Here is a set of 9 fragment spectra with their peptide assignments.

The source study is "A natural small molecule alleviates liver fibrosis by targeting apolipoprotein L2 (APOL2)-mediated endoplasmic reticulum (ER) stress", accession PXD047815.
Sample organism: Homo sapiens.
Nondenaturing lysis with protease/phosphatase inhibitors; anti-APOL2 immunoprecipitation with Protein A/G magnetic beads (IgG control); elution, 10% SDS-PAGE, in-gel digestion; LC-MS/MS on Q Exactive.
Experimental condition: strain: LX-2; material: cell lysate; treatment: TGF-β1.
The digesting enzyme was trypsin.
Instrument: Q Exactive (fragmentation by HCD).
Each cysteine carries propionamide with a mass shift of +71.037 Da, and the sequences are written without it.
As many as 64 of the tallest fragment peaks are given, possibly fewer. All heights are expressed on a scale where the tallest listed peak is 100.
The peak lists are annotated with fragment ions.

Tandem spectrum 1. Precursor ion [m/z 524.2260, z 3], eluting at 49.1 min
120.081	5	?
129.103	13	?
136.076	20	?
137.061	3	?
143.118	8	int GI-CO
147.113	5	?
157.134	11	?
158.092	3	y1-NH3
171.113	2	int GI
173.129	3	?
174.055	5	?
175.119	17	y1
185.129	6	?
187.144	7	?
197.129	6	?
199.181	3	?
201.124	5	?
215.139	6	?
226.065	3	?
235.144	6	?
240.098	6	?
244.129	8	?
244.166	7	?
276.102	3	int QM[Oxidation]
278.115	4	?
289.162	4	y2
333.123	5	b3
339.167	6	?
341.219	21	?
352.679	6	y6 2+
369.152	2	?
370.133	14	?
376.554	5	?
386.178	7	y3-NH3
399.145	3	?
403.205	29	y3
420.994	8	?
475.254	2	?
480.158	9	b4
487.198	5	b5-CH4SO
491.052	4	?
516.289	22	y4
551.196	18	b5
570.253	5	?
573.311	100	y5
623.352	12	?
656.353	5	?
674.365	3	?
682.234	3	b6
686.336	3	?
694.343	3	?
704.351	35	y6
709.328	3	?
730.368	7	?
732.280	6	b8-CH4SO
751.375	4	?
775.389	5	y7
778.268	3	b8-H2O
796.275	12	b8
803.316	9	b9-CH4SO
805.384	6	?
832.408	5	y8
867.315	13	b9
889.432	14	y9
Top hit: M[Oxidation]GQM[Oxidation]AMGGAMGINNR 0.99
Elemental formula: C59H103N21O21S4; Bond coverage: 12 of 14; Taxon: Homo sapiens

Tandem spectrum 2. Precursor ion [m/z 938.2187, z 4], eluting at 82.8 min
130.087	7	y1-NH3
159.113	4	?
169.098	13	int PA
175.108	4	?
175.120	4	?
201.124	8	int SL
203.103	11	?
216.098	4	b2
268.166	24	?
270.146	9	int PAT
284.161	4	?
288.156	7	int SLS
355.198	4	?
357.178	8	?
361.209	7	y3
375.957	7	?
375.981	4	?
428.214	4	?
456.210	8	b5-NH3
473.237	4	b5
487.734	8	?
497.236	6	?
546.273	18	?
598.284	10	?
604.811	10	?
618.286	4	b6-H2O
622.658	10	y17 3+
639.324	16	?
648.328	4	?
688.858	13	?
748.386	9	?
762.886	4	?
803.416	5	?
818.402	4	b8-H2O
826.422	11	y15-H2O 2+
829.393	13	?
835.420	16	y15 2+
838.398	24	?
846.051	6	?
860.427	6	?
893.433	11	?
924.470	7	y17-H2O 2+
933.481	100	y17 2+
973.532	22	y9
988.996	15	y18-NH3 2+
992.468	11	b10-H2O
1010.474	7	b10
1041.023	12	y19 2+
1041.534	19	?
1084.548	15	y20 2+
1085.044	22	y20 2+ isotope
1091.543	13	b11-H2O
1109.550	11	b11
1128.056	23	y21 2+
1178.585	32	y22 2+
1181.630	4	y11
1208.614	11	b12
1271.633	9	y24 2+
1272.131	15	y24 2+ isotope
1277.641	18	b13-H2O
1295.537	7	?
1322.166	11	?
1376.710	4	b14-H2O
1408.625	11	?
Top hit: QSSGLYSLSSVVSVTSSSQPVTCNVAHPATNTKVDK 0.90
Elemental formula: C158H261N45O58S; Bond coverage: 14 of 35

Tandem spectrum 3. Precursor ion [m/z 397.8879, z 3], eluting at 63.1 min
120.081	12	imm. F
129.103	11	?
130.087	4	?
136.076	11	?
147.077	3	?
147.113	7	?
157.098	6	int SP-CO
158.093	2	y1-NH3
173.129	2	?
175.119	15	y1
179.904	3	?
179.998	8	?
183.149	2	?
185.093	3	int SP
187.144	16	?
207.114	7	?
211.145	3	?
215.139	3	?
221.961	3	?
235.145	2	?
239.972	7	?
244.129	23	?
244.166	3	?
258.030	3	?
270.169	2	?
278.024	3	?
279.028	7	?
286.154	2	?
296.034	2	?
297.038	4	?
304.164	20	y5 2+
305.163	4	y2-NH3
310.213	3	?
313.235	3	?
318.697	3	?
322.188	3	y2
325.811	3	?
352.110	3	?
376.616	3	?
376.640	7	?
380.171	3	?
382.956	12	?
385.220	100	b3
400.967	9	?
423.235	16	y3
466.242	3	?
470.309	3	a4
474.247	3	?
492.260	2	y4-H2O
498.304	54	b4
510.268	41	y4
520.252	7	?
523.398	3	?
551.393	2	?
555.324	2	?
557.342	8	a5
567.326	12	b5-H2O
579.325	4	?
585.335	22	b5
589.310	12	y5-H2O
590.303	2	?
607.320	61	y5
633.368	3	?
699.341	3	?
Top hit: RIDISPSTFR 0.99
Elemental formula: C52H86N16O16; Bond coverage: 7 of 9; Taxon: Homo sapiens

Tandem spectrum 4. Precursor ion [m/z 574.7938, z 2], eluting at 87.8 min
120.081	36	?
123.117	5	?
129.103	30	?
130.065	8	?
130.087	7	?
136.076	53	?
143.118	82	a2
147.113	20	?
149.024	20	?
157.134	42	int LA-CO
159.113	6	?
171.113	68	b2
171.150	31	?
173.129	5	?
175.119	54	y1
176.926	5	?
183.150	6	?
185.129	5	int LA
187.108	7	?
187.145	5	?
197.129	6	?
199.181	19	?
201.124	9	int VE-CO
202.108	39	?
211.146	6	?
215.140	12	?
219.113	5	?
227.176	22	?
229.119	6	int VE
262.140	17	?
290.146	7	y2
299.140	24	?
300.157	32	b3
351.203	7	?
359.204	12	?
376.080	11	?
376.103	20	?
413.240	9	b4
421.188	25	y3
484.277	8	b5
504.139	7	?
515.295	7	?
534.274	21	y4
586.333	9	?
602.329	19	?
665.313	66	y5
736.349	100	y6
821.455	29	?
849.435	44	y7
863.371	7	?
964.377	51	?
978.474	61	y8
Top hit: AVELAMIMDR 0.99
Elemental formula: C48H85N13O15S2; Bond coverage: 8 of 9

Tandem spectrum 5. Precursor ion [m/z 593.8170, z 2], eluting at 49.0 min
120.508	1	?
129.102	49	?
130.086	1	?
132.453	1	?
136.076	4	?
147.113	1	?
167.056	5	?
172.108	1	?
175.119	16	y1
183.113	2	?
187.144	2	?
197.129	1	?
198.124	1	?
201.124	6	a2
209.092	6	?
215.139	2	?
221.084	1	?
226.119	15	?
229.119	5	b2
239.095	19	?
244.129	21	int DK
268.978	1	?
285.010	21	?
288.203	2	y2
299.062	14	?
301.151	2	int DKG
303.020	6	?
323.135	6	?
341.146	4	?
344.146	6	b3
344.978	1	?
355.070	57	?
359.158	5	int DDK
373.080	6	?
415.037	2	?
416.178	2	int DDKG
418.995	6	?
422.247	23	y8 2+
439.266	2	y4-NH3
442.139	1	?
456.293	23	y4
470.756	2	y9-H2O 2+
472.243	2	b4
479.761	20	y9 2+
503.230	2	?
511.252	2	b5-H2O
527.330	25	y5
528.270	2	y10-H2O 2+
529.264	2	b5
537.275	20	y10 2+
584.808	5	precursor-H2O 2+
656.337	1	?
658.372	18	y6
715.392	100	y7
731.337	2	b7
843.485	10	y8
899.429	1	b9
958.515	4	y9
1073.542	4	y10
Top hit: IDDKGMAPALR 0.99
Elemental formula: C50H87N15O16S; Bond coverage: 9 of 10; Taxon: Homo sapiens

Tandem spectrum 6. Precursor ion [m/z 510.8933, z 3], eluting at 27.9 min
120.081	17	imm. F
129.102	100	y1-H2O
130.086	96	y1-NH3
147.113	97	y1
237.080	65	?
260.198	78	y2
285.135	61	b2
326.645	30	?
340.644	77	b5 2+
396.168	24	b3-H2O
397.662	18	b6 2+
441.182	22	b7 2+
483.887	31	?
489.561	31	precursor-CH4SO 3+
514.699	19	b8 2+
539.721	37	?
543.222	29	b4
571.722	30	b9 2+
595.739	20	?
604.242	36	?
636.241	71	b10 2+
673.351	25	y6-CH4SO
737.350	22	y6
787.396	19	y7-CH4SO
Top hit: HFEEHNSM[Oxidation]NELK 0.99
Elemental formula: C64H95N19O23S; Bond coverage: 9 of 11; Taxon: Homo sapiens

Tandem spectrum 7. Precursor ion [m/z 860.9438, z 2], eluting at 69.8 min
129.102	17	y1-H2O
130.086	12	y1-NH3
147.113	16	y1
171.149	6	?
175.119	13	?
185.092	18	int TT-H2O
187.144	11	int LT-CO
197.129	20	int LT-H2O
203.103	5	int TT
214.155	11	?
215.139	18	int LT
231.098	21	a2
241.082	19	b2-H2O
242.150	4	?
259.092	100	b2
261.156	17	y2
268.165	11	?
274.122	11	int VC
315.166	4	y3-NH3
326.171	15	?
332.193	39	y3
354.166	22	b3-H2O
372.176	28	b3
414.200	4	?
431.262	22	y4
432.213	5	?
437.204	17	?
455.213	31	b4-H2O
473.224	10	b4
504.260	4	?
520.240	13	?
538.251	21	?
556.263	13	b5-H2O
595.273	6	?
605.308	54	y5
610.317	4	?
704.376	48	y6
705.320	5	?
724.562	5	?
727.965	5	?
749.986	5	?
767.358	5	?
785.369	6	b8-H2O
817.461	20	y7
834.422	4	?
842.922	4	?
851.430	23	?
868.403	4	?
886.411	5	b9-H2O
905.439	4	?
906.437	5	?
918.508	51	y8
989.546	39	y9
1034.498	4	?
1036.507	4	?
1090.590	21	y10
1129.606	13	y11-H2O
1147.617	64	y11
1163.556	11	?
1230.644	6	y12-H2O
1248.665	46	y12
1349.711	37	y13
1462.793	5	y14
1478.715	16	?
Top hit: EELTTGTATIVCVANK 0.99
Elemental formula: C72H125N19O27S; Bond coverage: 14 of 15

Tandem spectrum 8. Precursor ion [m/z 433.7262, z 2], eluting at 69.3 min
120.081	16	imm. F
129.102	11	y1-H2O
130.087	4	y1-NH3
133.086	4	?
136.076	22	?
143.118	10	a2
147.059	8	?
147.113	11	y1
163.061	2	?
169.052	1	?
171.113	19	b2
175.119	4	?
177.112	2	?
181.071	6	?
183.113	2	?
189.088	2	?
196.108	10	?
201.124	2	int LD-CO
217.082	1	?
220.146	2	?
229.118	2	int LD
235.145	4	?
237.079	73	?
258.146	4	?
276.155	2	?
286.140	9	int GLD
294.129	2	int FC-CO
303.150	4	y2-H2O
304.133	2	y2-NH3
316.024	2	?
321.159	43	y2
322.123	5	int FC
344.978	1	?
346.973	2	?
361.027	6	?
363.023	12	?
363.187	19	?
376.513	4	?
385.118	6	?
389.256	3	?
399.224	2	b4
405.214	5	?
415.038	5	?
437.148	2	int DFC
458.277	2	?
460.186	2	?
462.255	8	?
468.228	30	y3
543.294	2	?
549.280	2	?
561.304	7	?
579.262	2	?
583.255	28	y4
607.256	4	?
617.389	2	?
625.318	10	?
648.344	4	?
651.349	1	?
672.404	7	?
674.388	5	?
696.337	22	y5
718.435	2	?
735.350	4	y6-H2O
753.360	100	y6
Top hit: IGLDFCK 0.99
Elemental formula: C39H63N9O11S; Bond coverage: 6 of 6

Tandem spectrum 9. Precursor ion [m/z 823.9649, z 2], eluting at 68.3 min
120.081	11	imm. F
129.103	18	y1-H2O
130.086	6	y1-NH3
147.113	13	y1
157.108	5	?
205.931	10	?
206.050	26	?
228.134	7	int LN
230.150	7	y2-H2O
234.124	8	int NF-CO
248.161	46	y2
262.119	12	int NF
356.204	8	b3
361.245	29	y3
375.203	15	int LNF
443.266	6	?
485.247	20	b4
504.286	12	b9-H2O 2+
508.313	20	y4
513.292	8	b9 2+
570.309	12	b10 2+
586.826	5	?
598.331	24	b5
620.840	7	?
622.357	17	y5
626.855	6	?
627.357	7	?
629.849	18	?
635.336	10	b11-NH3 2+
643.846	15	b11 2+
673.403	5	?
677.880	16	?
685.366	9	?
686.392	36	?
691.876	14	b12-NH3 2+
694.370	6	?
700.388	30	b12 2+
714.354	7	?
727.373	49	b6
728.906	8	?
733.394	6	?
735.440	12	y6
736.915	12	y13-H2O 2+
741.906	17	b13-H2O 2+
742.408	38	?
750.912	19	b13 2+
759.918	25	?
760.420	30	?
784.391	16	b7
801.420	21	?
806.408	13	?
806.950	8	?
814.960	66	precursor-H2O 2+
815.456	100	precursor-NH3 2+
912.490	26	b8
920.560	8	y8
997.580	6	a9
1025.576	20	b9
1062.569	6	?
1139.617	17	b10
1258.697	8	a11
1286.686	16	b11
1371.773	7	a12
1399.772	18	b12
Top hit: RAQELEGKLNFLTK 0.99
Elemental formula: C73H123N21O22; Bond coverage: 11 of 13; Taxon: Homo sapiens